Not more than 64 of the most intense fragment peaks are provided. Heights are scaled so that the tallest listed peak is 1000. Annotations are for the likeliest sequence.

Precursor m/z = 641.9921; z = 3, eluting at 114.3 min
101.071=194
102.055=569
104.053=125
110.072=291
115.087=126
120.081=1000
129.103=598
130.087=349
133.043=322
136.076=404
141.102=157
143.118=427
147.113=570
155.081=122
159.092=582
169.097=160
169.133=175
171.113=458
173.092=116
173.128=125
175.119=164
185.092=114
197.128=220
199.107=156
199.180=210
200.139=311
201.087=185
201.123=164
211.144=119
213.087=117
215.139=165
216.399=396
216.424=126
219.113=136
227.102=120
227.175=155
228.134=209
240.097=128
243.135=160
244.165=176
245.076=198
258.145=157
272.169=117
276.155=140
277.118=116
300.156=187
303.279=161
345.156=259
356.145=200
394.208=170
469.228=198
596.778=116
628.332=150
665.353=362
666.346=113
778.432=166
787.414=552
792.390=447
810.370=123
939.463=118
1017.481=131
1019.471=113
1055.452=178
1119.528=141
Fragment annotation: y1 +K at 147.113 | y2 +E at 276.155 | y8 at 1017.481 | b2 +LP at 211.144 | b4 +EE at 469.228 | b6 +PV at 665.353 | b7 +L at 778.432 | y1-H2O at 129.103 | y1-NH3 at 130.087 | y2-H2O at 258.145 | y5-NH3 at 628.332 | imm(Q) at 101.071 | imm(E) at 102.055
Proposed sequence: LPEEPVLEDEQQQLEK (strong, 90%)
Formula: C83H134N20O32
Calculated monoisotopic mass: 1922.9473 Da
Precursor error: +3.7 ppm
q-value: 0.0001
Protein match: Intersectin-1 (ITSN1, Q15811)
Neutral mass: 1922.954 Da

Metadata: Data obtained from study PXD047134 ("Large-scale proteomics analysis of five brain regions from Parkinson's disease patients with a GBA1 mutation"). Taxon: Homo sapiens. Recorded for this sample: material: brain tissue; clinical group: control. Proteins were cut into peptides with trypsin. The measurements used Q Exactive HF as the mass spectrometer and HCD for fragmentation.